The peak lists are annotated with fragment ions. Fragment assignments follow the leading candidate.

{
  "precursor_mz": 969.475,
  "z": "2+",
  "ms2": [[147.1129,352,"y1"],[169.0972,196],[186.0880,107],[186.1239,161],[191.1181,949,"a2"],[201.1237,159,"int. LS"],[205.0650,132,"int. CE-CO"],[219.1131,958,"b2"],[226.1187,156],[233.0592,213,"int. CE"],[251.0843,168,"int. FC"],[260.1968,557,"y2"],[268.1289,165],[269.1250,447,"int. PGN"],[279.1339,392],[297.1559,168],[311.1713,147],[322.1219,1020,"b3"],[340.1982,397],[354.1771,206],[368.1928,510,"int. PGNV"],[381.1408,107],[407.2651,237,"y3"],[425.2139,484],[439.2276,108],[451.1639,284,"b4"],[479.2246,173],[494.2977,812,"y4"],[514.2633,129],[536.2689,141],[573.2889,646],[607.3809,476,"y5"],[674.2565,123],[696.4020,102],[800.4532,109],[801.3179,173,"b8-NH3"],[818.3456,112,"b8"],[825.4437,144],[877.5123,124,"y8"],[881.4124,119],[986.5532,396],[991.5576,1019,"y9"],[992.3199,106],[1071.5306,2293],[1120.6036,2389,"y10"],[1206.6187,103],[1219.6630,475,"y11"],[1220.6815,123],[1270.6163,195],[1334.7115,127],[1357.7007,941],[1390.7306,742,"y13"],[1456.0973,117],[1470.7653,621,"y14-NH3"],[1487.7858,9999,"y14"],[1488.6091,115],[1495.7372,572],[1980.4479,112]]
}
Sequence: AFCEPGNVENNGVLSFIK (99%)
Modified residues: none
Elemental formula: C86H132N22O27S
Monoisotopic mass: 1936.9353 Da
Intensity explained: 70%
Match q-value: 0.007
Species: Mus musculus
Order not fixed by the main ion series: A1-F2, G6-N7, N11-V13

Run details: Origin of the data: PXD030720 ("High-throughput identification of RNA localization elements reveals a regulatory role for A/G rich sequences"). The sample material stems from Mus musculus. Proteins were digested with trypsin. The mass spectrometer was Q Exactive HF. Charge deconvolution was applied to those fragments whose charge was readable.